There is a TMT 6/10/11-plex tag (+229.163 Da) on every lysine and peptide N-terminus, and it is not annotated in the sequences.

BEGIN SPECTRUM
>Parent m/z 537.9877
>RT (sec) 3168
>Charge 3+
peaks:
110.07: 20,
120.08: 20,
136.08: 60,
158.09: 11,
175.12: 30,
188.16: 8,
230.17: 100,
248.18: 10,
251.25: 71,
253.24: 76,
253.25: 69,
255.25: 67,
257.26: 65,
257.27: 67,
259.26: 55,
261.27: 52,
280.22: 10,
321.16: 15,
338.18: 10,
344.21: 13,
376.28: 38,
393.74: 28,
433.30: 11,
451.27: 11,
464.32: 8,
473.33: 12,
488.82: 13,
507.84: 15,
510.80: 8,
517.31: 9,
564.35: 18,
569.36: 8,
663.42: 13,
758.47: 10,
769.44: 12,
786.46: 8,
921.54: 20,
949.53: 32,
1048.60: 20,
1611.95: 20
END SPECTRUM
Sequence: NVPYVFVTSK
Chance of being right: 90%
PTMs: only the fixed ones; Molecular formula: C71[13C]8H124N14[15N]2O19; Theoretical neutral mass: 1610.9438 Da; Order not shown by the fragments: V2-F6, T8-S9
Annotation: 120.08 -> Imm-F, 136.08 -> Imm-Y, 230.17 -> whole tag, 344.21 -> b1, 376.28 -> y1, 564.35 -> y3, 663.42 -> y4, 921.54 -> a6, 949.53 -> b6, 1048.60 -> b7, 1611.95 -> prec

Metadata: The sample under study is from Lathyrus oleraceus subsp. oleraceus. Experimental condition: material: seed protein isolate. Proteins were proteolysed with trypsin. Which instrument? Q Exactive.